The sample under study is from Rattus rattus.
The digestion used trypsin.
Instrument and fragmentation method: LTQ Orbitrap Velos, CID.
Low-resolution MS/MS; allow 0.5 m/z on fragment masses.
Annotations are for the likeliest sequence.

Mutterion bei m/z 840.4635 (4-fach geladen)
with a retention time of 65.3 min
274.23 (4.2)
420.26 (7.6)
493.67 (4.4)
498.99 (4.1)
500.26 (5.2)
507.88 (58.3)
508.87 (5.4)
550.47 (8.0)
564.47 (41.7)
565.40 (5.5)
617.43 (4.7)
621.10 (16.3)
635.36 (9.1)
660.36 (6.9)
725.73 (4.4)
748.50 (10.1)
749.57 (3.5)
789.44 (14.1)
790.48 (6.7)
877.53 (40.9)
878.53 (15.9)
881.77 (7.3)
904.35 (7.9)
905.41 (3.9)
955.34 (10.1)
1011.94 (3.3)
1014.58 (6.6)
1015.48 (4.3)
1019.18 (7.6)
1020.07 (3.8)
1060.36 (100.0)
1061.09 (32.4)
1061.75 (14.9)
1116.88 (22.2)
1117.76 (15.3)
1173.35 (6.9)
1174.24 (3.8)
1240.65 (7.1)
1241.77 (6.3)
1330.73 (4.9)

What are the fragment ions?
m/z 274.23: y2+
m/z 500.26: y4+
m/z 660.36: y5+
m/z 789.44: y6+
m/z 904.35: y7+
m/z 550.47: y11+++
m/z 881.77: y12++
m/z 955.34: y13++
m/z 1060.36: y15++
m/z 1116.88: y16++
m/z 1173.35: y17++
m/z 420.26: b1+
m/z 635.36: b3+
m/z 748.50: b4+
m/z 877.53: b5+
m/z 1014.58: b6+
m/z 507.88: b6++
m/z 564.47: b7++
m/z 1240.65: b8+
m/z 621.10: b8++
m/z 617.43: b3-H2O+
m/z 749.57: b4+ iso1
m/z 878.53: b5+ iso1
m/z 905.41: y7+ iso1
m/z 1015.48: b6+ iso1

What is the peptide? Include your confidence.
[iTRAQ8plex]-DNTIEHLLPLFLAQLK[iTRAQ8plex]DEC[Carbamidomethyl]PEVR
ID confidence: almost certain, 99%